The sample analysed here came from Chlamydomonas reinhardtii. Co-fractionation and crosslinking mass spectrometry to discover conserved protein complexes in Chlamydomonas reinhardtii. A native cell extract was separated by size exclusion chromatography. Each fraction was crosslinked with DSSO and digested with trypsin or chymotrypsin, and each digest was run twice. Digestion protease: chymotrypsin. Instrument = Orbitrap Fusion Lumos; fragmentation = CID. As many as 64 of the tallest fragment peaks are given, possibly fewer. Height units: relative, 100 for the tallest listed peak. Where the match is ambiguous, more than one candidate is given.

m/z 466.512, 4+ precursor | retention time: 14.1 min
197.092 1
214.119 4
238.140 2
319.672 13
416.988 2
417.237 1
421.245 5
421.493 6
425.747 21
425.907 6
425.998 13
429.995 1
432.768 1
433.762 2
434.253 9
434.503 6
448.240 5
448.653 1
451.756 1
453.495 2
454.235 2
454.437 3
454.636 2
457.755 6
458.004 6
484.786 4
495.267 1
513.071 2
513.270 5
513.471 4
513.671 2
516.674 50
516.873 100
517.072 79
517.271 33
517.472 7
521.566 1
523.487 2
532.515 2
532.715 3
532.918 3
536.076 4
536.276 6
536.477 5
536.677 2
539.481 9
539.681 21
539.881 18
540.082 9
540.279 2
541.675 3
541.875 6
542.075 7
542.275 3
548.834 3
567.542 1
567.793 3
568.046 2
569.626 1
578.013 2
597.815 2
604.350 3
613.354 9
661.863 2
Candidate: ERVRKAVEKESGRRY
Chance of being right: 90%
Molecular formula: C78H135N29O24 | Monoisotopic mass: 1862.0235 Da | Intensity explained: 10% | Bonds covered: 6 of 14 | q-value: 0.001 | Protein: ATP-dependent Clp protease ATP-binding subunit CLPT4, chloroplastic (CLPT4, A8J353) | Location: 209-223 | Observed mass: 1862.019 Da | Stretches of unproven order: R2-R4, A6-E8, S11-Y15
Fragment assignments: 319.672 = y5++; 613.354 = b10++; 434.253 = y14++++; 434.503 = y14++++ M+1; 448.240 = y7++; 484.786 = b8++; 604.350 = b10-H2O++; 548.834 = b9++; 661.863 = y11++; 597.815 = y10++